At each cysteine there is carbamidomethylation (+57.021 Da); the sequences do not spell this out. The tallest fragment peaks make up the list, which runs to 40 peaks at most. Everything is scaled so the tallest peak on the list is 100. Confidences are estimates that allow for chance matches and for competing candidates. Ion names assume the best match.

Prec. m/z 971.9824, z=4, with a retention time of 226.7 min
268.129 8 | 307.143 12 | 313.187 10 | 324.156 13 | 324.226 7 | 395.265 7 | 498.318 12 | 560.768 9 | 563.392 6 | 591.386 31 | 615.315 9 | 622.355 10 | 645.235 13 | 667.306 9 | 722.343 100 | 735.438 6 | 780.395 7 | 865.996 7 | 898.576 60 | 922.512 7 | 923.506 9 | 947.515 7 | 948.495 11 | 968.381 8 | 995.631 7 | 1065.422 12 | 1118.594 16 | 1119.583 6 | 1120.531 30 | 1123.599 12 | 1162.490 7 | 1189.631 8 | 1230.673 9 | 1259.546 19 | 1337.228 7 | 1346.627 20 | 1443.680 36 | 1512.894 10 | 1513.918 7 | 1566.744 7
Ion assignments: 307.143 y2 +CK, 667.306 y6, 780.395 y7 +L, 1120.531 y10 +PQD, 560.768 y10++, 1346.627 y12 +PE, 1443.680 y13 +P, 722.343 y13++, 591.386 b6, 898.576 b9 +PPL, 995.631 b10 +P, 1512.894 b15, 563.392 a6, 324.156 int PPE, 324.226 int PLL, 615.315 int PPPPPE, 645.235 int PESSED
Candidates:
* APVPLLPPLPPPPPEPESSEDPTSPPEPQDLSSSVCK (90%)
Theoretical neutral mass: 3883.9078 Da
Precursor mass error: -1.9 ppm
Observed mass: 3883.900 Da
Order not fixed by the main ion series: A1-L6, P7-L9, P11-E15, P16-S24, P26-E27, P28-D30, S32-V35, C36-K37

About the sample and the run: The analysed material came from Homo sapiens. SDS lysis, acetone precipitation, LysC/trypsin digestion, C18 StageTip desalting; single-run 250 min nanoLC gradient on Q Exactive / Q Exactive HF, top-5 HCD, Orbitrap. The proteins underwent trypsin digestion. Fragment ions were generated by HCD.